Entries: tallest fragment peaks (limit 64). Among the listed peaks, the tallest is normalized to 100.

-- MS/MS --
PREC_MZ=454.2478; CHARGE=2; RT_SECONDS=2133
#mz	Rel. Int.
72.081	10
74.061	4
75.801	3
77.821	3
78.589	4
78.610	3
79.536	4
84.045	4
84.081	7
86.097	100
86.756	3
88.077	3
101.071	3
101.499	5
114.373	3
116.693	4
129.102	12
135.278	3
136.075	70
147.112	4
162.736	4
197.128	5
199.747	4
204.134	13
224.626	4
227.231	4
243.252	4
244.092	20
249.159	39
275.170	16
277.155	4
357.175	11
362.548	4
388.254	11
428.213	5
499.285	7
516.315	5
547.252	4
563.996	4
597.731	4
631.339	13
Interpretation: LYDQLAGK
Match probability: 0.99
Alternatives: none
Molecular formula: C41H66N10O13
Calculated mass: 906.4811 Da
Cleavages seen: 6 of 7
Protein: Phosphatidylethanolamine binding protein 1 (pebp1, A0A671XG20)
Protein's organism: Sparus aurata
Precursor neutral mass: 906.481 Da
Peak identities: immonium Q-NH3 at 84.045, immonium K-NH3 at 84.081, immonium L/I at 86.097, immonium Q at 101.071, y1-H2O at 129.102, immonium Y at 136.075, y1 at 147.112, y2 at 204.134, internal-DQ at 244.092, a2 at 249.159, y3 at 275.170, b2 at 277.155, internal-DQL at 357.175, y4 at 388.254, internal-DQLA at 428.213, y5-NH3 at 499.285, y5 at 516.315, y6 at 631.339

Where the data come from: Sample from Sparus aurata. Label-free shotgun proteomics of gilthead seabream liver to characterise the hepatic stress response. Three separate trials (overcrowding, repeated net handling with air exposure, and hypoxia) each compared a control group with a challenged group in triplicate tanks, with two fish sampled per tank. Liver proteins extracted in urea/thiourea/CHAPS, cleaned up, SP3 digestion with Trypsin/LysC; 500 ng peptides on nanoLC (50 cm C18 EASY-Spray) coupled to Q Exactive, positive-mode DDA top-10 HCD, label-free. Enzymatic digestion was performed using trypsin. Spectrometer: Q Exactive.